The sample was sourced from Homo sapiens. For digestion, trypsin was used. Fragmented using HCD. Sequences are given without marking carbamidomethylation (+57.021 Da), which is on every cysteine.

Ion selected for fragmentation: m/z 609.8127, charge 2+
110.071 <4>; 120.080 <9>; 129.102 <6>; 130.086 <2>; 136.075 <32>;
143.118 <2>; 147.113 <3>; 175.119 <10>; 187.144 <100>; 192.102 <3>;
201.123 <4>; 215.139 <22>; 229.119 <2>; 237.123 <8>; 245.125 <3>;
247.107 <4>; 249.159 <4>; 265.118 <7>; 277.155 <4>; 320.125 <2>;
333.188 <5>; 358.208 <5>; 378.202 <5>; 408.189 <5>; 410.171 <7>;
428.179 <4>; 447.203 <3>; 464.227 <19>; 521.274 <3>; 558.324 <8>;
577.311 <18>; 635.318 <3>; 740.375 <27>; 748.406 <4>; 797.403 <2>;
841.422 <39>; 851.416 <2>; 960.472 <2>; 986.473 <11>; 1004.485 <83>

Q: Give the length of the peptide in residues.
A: A total of 10 residues.

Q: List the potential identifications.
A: TIYTYIMASR
Match probability: 99%
Could also be: nothing close

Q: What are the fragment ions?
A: 136.075: Y immonium; 175.119: y1; 187.144: a2; 215.139: b2; 237.123: internal YT-CO; 245.125: y2-NH3; 247.107: internal YT-H2O; 249.159: internal IY-CO; 265.118: internal YT; 277.155: internal IY; 333.188: y3; 378.202: b3; 410.171: internal YTY-H2O; 428.179: internal YTY; 447.203: y4-NH3; 464.227: y4; 577.311: y5; 740.375: y6; 841.422: y7; 986.473: y8-H2O; 1004.485: y8

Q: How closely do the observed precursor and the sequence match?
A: Calc. m/z 609.8130, error -0.5 ppm.

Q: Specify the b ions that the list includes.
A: b2 and b3.